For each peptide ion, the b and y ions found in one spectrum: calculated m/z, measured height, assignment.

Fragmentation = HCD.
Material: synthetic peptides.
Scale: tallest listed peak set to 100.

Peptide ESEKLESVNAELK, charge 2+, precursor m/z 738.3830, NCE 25
147.113	25	y1
217.082	3	b2
260.197	54	y2
346.124	10	b3
389.239	9	y3
460.277	10	y4
474.219	19	b4
508.748	3	b9^2+
544.267	9	b10^2+
565.824	47	y10^2+
574.320	23	y5
587.304	41	b5
608.788	9	b11^2+
630.346	32	y11^2+
665.330	4	b12^2+
673.388	14	y6
673.862	34	y12^2+
716.346	33	b6
760.420	58	y7
803.378	5	b7
889.463	100	y8
902.447	9	b8
1002.547	92	y9
1016.490	5	b9
1087.527	5	b10
1130.642	12	y10
1216.569	26	b11
1259.684	3	y11
1329.653	11	b12

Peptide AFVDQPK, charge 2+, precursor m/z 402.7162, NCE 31
147.113	11	y1
219.113	25	b2
244.166	70	y2
367.198	3	y6^2+
372.224	11	y3
487.251	44	y4
586.320	100	y5
733.388	17	y6

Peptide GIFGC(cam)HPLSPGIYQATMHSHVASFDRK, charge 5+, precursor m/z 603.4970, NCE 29
147.113	11	y1
171.113	59	b2
303.214	15	y2
318.181	5	b3
326.674	3	y5^2+
362.193	4	y6^2+
375.203	2	b4
411.727	8	y7^2+
418.241	3	y3
472.566	3	y12^3+
496.246	6	y13^3+
523.773	8	y9^2+
533.761	26	b10^2+
538.932	5	y14^3+
562.271	5	b11^2+
565.309	3	y4
592.302	25	y10^2+
593.286	47	y15^3+
652.341	20	y5
657.822	17	y11^2+
682.339	34	y18^3+
708.346	45	y12^2+
711.350	9	y19^3+
723.378	36	y6
743.865	100	y13^2+
764.366	4	b21^3+
764.374	4	b14^2+
799.893	30	b15^2+
807.894	53	y14^2+
822.447	8	y7
880.425	7	y23^3+
889.426	53	y15^2+
959.506	6	y8
974.478	5	y17^2+
1046.538	8	y9
1066.514	41	b10
1066.521	41	y19^2+

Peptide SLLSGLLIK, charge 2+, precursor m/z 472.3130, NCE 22
147.113	3	y1
201.123	67	b2
260.197	2	y2
314.207	12	b3
372.255	14	y7^2+
373.281	2	y3
401.239	3	b4
428.797	2	y8^2+
458.261	1	b5
486.365	1	y4
543.386	10	y5
571.345	1	b6
630.419	50	y6
684.429	1	b7
743.503	100	y7
797.513	1	b8
856.587	1	y8

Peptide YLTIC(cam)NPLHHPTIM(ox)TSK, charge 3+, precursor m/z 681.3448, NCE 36
147.113	27	y1
234.145	19	y2
277.155	100	b2
335.193	29	y3
378.202	52	b3
482.228	32	y4
534.269	22	y9^2+
639.337	30	y11^2+
696.359	27	y12^2+
696.360	27	y6
776.374	30	y13^2+
793.412	74	y7
832.916	11	y14^2+
883.440	37	y15^2+
930.471	34	y8
1067.530	24	y9
1277.667	14	y11